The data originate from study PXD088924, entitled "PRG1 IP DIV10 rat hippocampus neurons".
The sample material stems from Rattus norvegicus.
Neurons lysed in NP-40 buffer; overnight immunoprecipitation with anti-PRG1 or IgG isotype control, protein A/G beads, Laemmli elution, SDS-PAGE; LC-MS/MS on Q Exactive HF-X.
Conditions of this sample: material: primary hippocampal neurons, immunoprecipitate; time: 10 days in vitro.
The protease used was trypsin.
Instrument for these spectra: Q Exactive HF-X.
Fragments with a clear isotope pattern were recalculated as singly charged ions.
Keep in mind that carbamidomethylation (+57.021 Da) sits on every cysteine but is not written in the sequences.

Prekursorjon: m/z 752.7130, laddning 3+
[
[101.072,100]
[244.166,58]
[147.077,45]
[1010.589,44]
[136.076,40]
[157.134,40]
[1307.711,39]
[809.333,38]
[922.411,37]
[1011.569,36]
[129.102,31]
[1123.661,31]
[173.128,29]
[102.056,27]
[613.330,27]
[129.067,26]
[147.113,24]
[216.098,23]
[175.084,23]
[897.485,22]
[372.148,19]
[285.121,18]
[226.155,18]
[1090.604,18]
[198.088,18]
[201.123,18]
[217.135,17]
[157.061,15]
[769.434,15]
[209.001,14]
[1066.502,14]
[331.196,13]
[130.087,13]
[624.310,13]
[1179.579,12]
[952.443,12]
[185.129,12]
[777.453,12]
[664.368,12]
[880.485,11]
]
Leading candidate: AIQTLHLAQNPFICDCNLK
Confidence: highly likely
Modified residues: only the fixed ones
Calculated monoisotopic mass: 2255.1191 Da
Share of listed intensity explained: 33%
Marked peaks: {"y(1)": 147.113, "y(6)": 809.333, "y(7)": 922.411, "b(2)": 185.129, "b(6)": 664.368, "b(7)": 777.453, "b(10)": 1090.604, "y(1)-H2O": 129.102, "y(1)-NH3": 130.087, "a(2)": 157.134, "imm Q": 101.072}